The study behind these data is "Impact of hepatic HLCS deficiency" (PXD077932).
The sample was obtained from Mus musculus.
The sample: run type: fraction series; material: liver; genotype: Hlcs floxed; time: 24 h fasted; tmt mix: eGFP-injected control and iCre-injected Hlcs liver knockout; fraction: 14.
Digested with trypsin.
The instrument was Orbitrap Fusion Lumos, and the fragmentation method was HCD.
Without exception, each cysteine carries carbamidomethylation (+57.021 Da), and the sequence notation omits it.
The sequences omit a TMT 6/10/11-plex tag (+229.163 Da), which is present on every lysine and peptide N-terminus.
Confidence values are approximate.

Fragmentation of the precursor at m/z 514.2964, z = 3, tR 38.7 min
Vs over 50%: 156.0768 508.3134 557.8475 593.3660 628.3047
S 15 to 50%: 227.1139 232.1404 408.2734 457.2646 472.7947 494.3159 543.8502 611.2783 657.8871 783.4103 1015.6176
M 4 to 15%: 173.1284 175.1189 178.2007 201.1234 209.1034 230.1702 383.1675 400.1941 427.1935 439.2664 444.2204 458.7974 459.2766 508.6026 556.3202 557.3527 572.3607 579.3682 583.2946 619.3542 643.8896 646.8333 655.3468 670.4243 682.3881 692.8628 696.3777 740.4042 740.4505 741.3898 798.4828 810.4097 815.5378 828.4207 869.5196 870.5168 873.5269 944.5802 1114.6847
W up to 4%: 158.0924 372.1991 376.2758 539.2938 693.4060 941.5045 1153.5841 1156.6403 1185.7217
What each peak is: 156.08 [y1]; 209.10 [y2-H2O]; 227.11 [y2]; 230.17 [tag ion]; 408.27 [b3++]; 427.19 [y4]; 472.79 [b4++]; 508.31 [b5++]; 557.85 [b6++]; 593.37 [b7++]; 657.89 [b8++]; 693.41 [b9++]; 815.54 [b3]; 944.58 [b4]; 1015.62 [b5]; 1114.68 [b6]; 1185.72 [b7]
Likeliest peptide: KLDEAVAEAH
How sure: 99%
Chemical formula: C62[13C]8H115N15[15N]2O21; Theoretical neutral mass: 1539.8663 Da; Intensity explained: 51%; Backbone bonds with an ion: 7 of 9; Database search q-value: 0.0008